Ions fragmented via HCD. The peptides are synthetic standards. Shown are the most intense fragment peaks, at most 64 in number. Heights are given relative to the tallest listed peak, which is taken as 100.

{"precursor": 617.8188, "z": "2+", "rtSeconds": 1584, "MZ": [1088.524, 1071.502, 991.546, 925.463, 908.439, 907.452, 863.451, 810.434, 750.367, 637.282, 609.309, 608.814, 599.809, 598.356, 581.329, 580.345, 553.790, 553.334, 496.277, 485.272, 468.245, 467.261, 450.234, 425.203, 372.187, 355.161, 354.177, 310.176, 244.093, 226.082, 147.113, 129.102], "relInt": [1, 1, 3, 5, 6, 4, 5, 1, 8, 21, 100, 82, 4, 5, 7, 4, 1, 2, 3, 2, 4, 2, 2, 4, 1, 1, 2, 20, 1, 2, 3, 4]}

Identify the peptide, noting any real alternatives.
QDKLLPDDYK [almost certain, 99%]

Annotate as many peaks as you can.
129.102 = y1-H2O, 147.113 = y1, 226.082 = b2-H2O, 244.093 = b2, 310.176 = y2, 354.177 = b3-H2O, 355.161 = b3-NH3, 372.187 = b3, 425.203 = y3, 467.261 = b4-H2O, 468.245 = b4-NH3, 485.272 = b4, 496.277 = y8^2, 553.790 = y9^2, 580.345 = b5-H2O, 581.329 = b5-NH3, 598.356 = b5, 608.814 = precursor-H2O^2, 609.309 = precursor-NH3^2, 637.282 = y5, 750.367 = y6, 810.434 = b7, 863.451 = y7, 907.452 = b8-H2O, 908.439 = b8-NH3, 925.463 = b8, 991.546 = y8, 1071.502 = b9-NH3, 1088.524 = b9

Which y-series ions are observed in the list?
y1, y2, y3, y5, y6, y7, y8 and y9.

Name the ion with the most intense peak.
Peak at m/z 609.309, assigned precursor-NH3^2: the whole peptide after loss of ammonia.

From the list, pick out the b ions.
b2, b3, b4, b5, b7, b8 and b9.

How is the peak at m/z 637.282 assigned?
At m/z 637.282 the ion is y5, which denotes the last 5 residues (PDDYK), charge 1+.